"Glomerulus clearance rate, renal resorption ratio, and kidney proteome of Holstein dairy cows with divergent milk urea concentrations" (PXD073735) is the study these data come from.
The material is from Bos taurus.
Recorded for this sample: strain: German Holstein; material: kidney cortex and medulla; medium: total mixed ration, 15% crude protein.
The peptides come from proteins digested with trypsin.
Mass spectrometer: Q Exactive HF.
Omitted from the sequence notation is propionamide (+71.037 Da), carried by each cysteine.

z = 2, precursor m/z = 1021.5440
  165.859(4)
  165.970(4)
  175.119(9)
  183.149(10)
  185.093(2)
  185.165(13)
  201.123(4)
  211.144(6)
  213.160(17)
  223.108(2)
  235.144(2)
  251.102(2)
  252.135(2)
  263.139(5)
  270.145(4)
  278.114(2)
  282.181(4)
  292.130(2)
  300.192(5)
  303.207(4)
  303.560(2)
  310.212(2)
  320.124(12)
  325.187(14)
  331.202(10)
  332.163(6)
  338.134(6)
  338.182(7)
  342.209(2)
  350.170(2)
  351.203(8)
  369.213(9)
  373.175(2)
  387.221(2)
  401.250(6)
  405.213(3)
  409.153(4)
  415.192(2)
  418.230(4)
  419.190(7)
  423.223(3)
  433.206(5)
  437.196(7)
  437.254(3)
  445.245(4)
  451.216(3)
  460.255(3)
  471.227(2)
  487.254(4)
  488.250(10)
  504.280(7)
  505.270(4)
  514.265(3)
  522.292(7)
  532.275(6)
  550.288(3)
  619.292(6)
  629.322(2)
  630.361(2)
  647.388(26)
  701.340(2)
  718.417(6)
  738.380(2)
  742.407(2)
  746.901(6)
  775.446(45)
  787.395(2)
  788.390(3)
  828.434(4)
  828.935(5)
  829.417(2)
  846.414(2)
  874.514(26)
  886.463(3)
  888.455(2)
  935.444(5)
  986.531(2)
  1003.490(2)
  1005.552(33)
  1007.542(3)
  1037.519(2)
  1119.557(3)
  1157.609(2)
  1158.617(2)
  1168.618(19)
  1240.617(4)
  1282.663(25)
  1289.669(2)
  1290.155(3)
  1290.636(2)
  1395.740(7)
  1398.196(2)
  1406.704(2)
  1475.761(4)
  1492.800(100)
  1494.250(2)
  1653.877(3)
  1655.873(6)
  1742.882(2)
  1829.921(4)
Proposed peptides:
* VLSSYPINYMVGAPIVYR (0.99)
PTMs: none
Chemical formula: C96H148N22O25S
Calculated monoisotopic mass: 2041.0707 Da
Precursor mass error: +1.4 ppm
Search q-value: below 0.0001
Neutral mass: 2041.073 Da
Stretches of unproven order: V1-L2, P14-I15
Ions assigned:
  175.119 y1
  183.149 int. PI-28
  185.165 a2
  201.123 int. LS
  211.144 int. PI
  213.160 b2
  223.108 int. SY-28
  235.144 int. VY-28
  251.102 int. SY
  263.139 int. VY
  278.114 int. NY
  282.181 b3-18
  300.192 b3
  310.212 int. PIV
  320.124 int. SSY-18
  325.187 int. PIN
  338.134 int. SSY
  338.182 y2
  369.213 b4-18
  387.221 b4
  409.153 int. NYM
  437.254 y3
  451.216 int. LSSY
  488.250 int. YPIN
  522.292 a5
  532.275 b5-18
  550.288 b5
  619.292 int. PINYM
  629.322 b6-18
  630.361 y5-17
  647.388 y5
  718.417 y6
  738.380 y13-17^2
  742.407 b7-18
  746.901 y13^2
  775.446 y7
  828.434 y14^2
  828.935 y14^2 isotope
  874.514 y8
  1005.552 y9
  1037.519 b9
  1168.618 y10
  1282.663 y11
  1395.740 y12
  1475.761 y13-17
  1492.800 y13
  1655.873 y14
  1742.882 y15
  1829.921 y16